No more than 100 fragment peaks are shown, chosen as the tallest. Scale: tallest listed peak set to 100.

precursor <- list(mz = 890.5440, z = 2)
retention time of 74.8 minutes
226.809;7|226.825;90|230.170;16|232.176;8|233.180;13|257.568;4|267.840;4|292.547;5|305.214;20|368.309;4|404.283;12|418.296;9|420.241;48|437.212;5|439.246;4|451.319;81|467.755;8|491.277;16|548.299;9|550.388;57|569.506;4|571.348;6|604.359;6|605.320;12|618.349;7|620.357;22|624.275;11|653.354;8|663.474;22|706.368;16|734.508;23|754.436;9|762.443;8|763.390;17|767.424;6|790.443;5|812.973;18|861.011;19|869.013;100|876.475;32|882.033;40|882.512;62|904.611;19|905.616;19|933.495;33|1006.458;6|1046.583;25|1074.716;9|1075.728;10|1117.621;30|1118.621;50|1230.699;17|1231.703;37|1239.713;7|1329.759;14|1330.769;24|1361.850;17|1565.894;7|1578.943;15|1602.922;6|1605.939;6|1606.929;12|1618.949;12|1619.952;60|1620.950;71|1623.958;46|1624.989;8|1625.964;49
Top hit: (tmtpro)-DAGGTGLGLAIVK(tmtpro) (99%)
Mods: a TMTpro tag on the N-terminus and a TMTpro tag on K13
Error: -0.9 ppm
Backbone bonds with an ion: 12 of 12
Source protein: histidine kinase (phoR, Q6MP47)
Residues: 435-447
Order taken from the database: none
Peak annotations: y1 +K(tmtpro) (451.319), y2 +V (550.388), y3 +I (663.474), y4 +A (734.508), y6 +GL (904.611), y8 +GL (1074.716), b1 +(tmtpro)-D (420.241), b2 +A (491.277), b3 +G (548.299), b4 +G (605.320), b5 +T (706.368), b6 +G (763.390), b7 +L (876.475), b8 +G (933.495), b9 +L (1046.583), b10 +A (1117.621), b11 +I (1230.699), b12 +V (1329.759), p-NH3++ (882.033), tag ion (305.214), y6 isotope (905.616), y8 isotope (1075.728)

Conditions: This sample is of Bdellovibrio bacteriovorus HD100 origin. The sample: strain: HD100 and K-12 MG1655; material: cell pellet; genotype: wild type; medium: Ca/HEPES buffer. Digested with trypsin. The mass spectrometer was Orbitrap Fusion Lumos.